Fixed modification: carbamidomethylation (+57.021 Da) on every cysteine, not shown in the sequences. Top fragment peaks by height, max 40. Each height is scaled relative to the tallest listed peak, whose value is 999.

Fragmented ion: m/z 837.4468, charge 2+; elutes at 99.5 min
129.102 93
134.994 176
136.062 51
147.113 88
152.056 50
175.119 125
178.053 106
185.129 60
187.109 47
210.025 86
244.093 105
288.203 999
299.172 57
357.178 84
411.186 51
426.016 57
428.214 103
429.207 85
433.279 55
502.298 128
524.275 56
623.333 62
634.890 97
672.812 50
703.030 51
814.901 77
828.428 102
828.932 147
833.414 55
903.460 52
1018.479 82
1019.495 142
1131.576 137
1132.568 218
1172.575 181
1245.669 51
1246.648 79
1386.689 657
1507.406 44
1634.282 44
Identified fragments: 175.119 [y1 +R] | 288.203 [y2 +L] | 502.298 [y4 +VD] | 1245.669 [y11] | 623.333 [y11^2] | 187.109 [b2 +SV] | 1172.575 [b11] | 1386.689 [b13 +VD] | 828.428 [parent-H2O^2] | 828.932 [parent-NH3^2]
Best candidate: SVLESNRGITDVDLR (0.90)
Chemical formula: C69H120N22O26
Mass error: +2.8 ppm
Intensity explained: 50%
Backbone bonds with an ion: 5 of 14
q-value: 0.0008
Protein match: Protein map (map, Q99QS1)
Location: 196-210
Organism: Staphylococcus aureus
Neutral mass: 1672.879 Da

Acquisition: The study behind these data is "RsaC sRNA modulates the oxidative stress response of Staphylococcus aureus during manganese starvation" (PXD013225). Derived from Staphylococcus aureus. Recorded for this sample: material: cytoplasmic proteins; method: label-free nanoLC-MS/MS. Enzymatic digestion was performed using trypsin.